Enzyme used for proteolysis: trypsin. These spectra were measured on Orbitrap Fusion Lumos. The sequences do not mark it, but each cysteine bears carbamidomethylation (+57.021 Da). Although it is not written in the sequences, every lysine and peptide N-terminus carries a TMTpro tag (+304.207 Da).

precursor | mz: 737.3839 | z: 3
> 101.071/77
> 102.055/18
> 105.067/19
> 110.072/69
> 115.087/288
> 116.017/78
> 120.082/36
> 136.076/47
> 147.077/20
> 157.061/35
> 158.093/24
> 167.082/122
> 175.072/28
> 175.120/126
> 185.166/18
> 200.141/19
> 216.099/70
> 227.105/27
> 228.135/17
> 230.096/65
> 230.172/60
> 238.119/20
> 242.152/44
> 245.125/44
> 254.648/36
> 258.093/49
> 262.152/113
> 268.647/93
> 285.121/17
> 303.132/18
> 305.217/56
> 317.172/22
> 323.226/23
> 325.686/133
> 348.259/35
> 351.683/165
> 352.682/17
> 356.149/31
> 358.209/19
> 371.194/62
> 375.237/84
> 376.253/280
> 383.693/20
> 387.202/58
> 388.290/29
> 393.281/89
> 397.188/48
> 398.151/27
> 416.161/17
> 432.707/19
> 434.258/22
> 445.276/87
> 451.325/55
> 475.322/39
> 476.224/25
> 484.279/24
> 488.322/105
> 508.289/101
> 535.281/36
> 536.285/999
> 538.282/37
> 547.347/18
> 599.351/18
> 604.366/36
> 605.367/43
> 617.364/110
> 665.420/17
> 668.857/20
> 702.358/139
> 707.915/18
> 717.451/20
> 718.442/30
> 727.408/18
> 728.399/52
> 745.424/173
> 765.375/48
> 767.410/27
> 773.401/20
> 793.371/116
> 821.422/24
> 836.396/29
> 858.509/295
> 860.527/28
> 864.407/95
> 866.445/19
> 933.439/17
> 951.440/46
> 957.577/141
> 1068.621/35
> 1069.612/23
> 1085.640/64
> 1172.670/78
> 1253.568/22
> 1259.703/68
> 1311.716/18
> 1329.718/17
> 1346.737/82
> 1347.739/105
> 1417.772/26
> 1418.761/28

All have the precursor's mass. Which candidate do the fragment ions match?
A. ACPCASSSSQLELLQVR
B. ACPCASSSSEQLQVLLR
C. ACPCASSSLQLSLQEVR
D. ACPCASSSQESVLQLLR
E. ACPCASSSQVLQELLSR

E; ACPCASSSQVLQELLSR. Tally of matched b and y ions: 11 for A, 11 for B, 11 for C, 13 for D and 19 for E.

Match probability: 0.99
Annotation: 101.071 immonium Q; 102.055 immonium E; 147.077 int. SS-CO; 157.061 int. SS-H2O; 158.093 y1-NH3+; 175.072 int. SS; 175.120 y1+; 200.141 int. QV-CO; 216.099 int. SQ; 228.135 int. QV; 230.096 int. CP-CO; 242.152 int. LQ; 245.125 y2-NH3+; 258.093 int. CP; 262.152 y2+; 285.121 int. SSQ-H2O; 303.132 int. SSQ; 305.217 cleaved tag; 348.259 a1+; 358.209 y3-NH3+; 371.194 int. LQE; 375.237 y3+; 376.253 b1+; 416.161 int. PCAS; 484.279 int. LQEL; 488.322 y4+; 508.289 a2+; 536.285 b2+; 599.351 y5-H2O+; 617.364 y5+; 727.408 y6-H2O+; 728.399 y6-NH3+; 745.424 y6+; 765.375 a4+; 793.371 b4+; 858.509 y7+; 864.407 b5+; 951.440 b6+; 957.577 y8+; 1085.640 y9+; 1172.670 y10+; 1253.568 b9+; 1259.703 y11+; 1329.718 y12-NH3+; 1346.737 y12+; 1347.739 y12+ isotope; 1417.772 y13+